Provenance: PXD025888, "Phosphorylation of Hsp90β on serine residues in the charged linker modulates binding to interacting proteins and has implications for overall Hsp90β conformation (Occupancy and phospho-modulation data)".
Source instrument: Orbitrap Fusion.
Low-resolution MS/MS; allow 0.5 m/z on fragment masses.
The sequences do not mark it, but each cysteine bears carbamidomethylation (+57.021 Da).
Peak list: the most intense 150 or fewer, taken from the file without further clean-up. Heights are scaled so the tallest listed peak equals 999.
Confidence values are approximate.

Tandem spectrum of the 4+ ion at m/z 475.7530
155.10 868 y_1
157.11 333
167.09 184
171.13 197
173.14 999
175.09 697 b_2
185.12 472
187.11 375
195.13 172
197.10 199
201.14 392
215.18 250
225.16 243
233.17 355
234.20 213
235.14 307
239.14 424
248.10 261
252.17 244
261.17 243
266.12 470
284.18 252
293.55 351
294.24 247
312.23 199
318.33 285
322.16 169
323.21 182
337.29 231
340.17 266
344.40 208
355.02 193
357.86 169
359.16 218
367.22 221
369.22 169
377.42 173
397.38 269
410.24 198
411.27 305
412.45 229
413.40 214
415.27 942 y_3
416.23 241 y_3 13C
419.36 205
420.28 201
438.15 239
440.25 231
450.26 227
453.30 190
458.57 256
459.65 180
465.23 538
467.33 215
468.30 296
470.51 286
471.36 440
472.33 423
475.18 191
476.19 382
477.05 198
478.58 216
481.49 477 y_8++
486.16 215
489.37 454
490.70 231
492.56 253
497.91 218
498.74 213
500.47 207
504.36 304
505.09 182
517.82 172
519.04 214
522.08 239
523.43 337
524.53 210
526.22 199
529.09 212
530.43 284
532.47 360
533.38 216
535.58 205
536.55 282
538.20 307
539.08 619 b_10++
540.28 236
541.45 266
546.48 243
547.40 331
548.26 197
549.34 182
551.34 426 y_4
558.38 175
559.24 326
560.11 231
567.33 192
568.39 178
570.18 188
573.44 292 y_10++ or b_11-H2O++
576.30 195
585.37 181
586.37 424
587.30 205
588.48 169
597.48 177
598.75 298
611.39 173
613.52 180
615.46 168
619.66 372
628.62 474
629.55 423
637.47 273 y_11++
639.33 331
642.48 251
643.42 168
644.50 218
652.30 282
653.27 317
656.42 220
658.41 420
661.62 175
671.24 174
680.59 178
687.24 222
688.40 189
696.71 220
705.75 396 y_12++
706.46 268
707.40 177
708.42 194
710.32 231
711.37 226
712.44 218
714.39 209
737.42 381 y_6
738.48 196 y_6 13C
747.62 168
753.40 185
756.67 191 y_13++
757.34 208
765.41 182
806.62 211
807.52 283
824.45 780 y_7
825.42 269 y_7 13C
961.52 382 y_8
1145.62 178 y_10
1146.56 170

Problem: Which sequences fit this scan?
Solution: SSLTTHQAIHSGEK(+8)PYK(+8) [0.99]

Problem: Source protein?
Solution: Zinc finger protein 160 (ZNF160, Q9HCG1), residues 522 to 538.

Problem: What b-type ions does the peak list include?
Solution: b2 and b10.

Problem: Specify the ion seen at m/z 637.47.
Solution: The ion observed at m/z 637.47 is y_11++. It represents the last 11 residues (QAIHSGEKPYK), charge 2+.